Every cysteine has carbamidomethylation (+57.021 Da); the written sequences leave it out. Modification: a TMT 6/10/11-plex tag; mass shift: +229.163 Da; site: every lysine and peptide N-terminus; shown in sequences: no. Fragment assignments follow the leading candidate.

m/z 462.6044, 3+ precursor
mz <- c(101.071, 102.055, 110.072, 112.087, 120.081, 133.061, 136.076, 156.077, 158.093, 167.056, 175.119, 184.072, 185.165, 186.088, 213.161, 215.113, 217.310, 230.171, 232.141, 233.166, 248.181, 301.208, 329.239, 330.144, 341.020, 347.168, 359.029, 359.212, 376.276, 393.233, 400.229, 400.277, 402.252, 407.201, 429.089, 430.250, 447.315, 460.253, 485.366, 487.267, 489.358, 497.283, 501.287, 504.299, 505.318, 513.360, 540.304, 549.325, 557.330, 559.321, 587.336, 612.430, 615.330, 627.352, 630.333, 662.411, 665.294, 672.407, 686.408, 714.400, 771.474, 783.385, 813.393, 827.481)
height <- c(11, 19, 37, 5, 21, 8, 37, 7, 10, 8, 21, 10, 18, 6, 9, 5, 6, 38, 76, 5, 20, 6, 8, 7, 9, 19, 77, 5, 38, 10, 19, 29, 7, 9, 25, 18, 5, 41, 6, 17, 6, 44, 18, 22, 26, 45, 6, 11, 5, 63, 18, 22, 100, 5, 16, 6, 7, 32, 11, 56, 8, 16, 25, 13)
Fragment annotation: 175.119 -> y1+, 232.141 -> y2+, 347.168 -> y3+, 460.253 -> y4+, 559.321 -> y5+, 672.407 -> y6+, 771.474 -> y7+, 301.208 -> b1+, 430.250 -> b2+, 487.267 -> b3+, 615.330 -> b4+, 714.400 -> b5+, 827.481 -> b6+, 158.093 -> y1-NH3+, 215.113 -> y2-NH3+, 330.144 -> y3-NH3+, 402.252 -> a2+, 587.336 -> a4+, 686.408 -> a5+, 101.071 -> Imm-Q, 102.055 -> Imm-E, 112.087 -> Imm-R-NH3, 230.171 -> cleaved tag
Suggested sequence: AEGQVLVLDGR (confident, 99%)
Chemical formula: C57[13C]4H105N16[15N]O19
Precursor mass error: +2.6 ppm
Share of listed intensity explained: 46%
Bond coverage: 10 of 10
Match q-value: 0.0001

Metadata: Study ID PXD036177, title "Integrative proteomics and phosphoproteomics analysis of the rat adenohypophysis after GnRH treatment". The biological source of the sample is Rattus norvegicus. Cleaved with trypsin. How were the spectra acquired? On Q Exactive HF, using HCD.